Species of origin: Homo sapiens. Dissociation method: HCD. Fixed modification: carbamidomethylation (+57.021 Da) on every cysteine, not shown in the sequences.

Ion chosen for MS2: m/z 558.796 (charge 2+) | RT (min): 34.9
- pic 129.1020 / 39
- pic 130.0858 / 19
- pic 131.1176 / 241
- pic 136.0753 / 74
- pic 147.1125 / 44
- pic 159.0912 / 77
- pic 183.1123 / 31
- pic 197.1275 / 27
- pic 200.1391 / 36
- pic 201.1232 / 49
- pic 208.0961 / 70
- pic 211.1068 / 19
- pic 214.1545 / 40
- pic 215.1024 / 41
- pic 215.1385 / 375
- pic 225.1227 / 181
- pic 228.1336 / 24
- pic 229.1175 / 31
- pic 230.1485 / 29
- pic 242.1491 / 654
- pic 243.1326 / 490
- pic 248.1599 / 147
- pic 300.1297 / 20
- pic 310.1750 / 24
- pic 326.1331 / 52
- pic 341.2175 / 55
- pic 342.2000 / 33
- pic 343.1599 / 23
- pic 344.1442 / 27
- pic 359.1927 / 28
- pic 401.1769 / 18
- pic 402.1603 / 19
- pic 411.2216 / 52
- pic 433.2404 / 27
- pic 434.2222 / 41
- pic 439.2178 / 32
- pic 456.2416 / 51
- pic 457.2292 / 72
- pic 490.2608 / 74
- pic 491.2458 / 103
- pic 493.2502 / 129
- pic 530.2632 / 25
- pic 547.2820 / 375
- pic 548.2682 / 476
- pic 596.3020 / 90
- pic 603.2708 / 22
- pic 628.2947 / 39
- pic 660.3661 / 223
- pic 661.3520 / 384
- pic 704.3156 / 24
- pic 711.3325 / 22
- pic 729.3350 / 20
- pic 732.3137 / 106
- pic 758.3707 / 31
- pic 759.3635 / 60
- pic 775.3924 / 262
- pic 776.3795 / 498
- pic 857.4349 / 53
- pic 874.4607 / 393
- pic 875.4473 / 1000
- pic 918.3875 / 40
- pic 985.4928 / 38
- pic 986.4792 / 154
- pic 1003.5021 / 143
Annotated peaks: y1 +K = 147.1125, y2 +T = 248.1599, y4 +GQ[+0.9840] = 434.2222, y5 +G = 491.2458, y6 +G = 548.2682, y7 +I = 661.3520, y8 +D = 776.3795, y9 +V = 875.4473, y10 +Q = 1003.5021, b2 +IQ = 242.1491, b3 +V = 341.2175, b4 +D = 456.2416, y1-H2O = 129.1020, y1-NH3 = 130.0858, y2-H2O = 230.1485, y3-H2O = 359.1927, y6-H2O = 530.2632, y8-H2O = 758.3707, y9-H2O = 857.4349, y10-H2O = 985.4928, y10-NH3 = 986.4792, y10-H2O++ = 493.2502, b2-NH3 = 225.1227, b4-NH3 = 439.2178, a2 = 214.1545, int. QV-CO = 200.1391, int. DI-CO = 201.1232, int. VD = 215.1024, int. QV = 228.1336, int. DI = 229.1175, int. QVD = 343.1599
What it could be:
1. IQVDIGGGQ[+0.9840]TK (firm)
Modifications: deamidation on Q9 | Formula: C47H81N13O18 | Calculated mass: 1115.5823 Da | Explained intensity: 57% | Bond coverage: 9 of 10 | Species: Homo sapiens | Observed mass: 1115.577 Da | Residues the ladder does not order: G8-Q9